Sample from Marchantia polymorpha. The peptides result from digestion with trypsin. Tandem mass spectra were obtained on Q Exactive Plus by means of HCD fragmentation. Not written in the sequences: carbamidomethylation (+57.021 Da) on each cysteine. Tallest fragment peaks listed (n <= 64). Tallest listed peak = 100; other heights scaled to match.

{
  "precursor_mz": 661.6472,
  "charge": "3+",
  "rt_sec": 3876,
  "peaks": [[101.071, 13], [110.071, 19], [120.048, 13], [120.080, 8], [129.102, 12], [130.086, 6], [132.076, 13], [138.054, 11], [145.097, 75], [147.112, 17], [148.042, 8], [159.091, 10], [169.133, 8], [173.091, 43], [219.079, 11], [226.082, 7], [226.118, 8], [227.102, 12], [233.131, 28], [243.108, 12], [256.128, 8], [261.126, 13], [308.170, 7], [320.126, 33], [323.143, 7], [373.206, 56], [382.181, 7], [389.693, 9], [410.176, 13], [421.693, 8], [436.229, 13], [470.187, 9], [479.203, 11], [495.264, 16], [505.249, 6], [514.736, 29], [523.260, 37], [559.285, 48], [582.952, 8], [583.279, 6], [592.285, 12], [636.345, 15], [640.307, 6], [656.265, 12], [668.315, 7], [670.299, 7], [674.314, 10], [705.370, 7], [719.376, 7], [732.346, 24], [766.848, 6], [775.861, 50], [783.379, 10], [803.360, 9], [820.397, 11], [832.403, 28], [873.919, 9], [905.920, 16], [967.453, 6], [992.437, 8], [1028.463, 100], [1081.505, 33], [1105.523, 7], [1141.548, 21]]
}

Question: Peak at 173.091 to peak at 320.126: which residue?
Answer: The step is 147.035; methionine (M) with oxidation has residue mass 147.035 and matches it.

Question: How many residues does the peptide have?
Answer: The peptide is 18 residues long.

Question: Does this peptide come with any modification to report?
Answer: Yes, the peptide has oxidation on M3.

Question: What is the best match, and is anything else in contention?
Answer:
* TAM(ox)LSGAGHLPQEDWPEK, probability 99%

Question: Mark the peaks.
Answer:
mz,ion
147.112,y1
373.206,y3
559.285,y4
674.314,y5
803.360,y6
1028.463,y8
514.736,y8(2+)
1141.548,y9
668.315,y11(2+)
732.346,y13(2+)
775.861,y14(2+)
832.403,y15(2+)
905.920,y16(2+)
173.091,b2
320.126,b3
421.693,b9(2+)
129.102,y1-H2O
130.086,y1-NH3
873.919,y16-CH4SO(2+)
256.128,b3-CH4SO
145.097,a2
640.307,parent-CH4SO(3+)
219.079,int(AM(ox))
226.118,int(PQ)
227.102,int(PE)
233.131,int(M(ox)L-CO)
261.126,int(M(ox)L)
308.170,int(GHL)
323.143,int(GAGH)
470.187,int(PQED)
656.265,int(PQEDW)
101.071,Q immonium
110.071,H immonium
159.091,W immonium
Likely interfering peptide: NQGGFDIICSGR (2+, m/z 662.31): b2 243.108, y4 479.203, y5 592.285, y6 705.370, y7 820.397, y10 1081.505